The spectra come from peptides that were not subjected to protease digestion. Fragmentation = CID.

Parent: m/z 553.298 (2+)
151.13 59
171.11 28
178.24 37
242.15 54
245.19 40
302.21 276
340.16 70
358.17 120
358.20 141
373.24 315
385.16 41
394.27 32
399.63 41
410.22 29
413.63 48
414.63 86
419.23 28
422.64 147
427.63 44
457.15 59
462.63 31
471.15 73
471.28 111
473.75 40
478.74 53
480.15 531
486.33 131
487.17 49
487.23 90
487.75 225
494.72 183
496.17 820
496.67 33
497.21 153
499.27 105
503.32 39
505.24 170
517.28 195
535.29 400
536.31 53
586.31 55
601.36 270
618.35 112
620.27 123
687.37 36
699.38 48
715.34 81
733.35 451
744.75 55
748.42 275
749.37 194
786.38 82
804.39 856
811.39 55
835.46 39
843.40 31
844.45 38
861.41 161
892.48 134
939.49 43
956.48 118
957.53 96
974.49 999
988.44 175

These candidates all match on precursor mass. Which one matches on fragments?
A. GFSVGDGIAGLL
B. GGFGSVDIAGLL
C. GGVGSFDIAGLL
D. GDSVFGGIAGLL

C

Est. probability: 0.99
Peak annotations:
y2	245.19
y3	302.21
y4	373.24
y5	486.33
y6	601.36
y7	748.42
y8	835.46
y9	892.48
b5	358.17
b6	505.24
b7	620.27
b8	733.35
b9	804.39
b10	861.41
b11	974.49
b5-H2O	340.16
b6-H2O	487.23
b8-H2O	715.34
b9-H2O	786.38
b10-H2O	843.40
b11-H2O	956.48
int(GL)	171.11
int(IAG)	242.15